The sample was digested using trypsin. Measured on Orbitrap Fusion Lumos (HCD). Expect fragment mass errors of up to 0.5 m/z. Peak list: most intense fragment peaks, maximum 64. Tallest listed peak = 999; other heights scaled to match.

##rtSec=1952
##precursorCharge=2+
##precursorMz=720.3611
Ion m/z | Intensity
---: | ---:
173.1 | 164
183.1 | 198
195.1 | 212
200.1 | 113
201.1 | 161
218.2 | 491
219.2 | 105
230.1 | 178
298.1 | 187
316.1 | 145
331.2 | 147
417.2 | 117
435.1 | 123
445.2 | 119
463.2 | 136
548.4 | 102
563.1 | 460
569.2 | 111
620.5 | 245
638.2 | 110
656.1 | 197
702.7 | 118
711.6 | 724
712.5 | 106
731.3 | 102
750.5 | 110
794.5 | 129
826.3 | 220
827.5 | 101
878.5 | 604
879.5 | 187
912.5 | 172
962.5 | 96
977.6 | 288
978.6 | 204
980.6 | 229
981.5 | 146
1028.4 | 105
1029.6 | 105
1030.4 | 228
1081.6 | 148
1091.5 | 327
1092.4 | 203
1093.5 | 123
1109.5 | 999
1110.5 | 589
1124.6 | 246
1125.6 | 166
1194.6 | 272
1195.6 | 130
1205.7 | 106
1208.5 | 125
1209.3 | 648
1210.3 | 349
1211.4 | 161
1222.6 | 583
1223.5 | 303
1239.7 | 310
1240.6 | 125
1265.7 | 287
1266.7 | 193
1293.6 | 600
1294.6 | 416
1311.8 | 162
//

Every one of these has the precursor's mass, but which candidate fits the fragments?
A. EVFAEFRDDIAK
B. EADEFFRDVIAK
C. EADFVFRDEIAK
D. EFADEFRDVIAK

Final answer: C, EADFVFRDEIAK. Match counts for b and y ions: 8 for A, 13 for B, 17 for C and 9 for D.

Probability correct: 0.99
Ions assigned:
b9 1109.5
parent-H2O²⁺ 711.6
y7 878.5
b11 1293.6
b9 M+1 1110.5
b10 1222.6
y2 218.2
y9²⁺ 563.1
b11 M+1 1294.6
b9-H2O 1091.5
y10 1239.7
b10 M+1 1223.5
y8 977.6
a11 1265.7
a10 1194.6
y9 1124.6
y10²⁺ 620.5
b8 980.6
y8 M+1 978.6
b9-H2O M+1 1092.4
b2-H2O 183.1
y11²⁺ 656.1
b3-H2O 298.1
y7 M+1 879.5
y9 M+1 1125.6
a2 173.1
b2 201.1
a9 1081.6
y3 331.2
b8 M+1 981.5
b3 316.1
b4 463.2
y10 M+1 1240.6
a4 435.1
b4-H2O 445.2
y2-H2O 200.1
b10-NH3 1205.7
y6 731.3
b8-H2O 962.5